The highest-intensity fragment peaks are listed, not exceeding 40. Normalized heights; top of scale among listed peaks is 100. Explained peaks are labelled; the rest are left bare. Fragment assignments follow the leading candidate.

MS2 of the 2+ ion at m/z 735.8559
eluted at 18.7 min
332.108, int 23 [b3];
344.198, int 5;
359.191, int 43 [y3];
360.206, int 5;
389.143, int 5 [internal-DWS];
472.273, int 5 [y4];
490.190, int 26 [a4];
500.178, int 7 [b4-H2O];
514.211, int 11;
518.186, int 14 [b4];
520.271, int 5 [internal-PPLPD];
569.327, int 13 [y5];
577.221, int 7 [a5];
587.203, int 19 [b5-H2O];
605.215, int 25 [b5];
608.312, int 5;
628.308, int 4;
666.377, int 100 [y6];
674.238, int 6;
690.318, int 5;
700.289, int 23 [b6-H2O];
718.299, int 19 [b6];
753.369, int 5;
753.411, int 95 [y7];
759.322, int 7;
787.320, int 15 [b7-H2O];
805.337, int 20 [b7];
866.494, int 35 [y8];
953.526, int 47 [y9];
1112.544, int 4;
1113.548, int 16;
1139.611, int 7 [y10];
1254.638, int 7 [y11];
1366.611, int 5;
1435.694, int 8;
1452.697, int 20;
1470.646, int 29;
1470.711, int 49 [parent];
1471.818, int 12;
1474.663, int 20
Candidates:
1. SEDWSISPPLPDK, probability 99%
Formula: C66H99N15O23; Calculated mass: 1469.7038 Da; Explained intensity: 79%; Cleavages seen: 9 of 12; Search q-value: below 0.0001; Precursor neutral mass: 1469.697 Da; Order taken from the database: S1-E2, P11-K13

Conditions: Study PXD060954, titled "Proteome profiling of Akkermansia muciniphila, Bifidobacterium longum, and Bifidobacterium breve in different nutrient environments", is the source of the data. Origin (species): Akkermansia muciniphila ATCC BAA-835. The proteins had been digested by trypsin. Mass spectrometer: timsTOF Pro.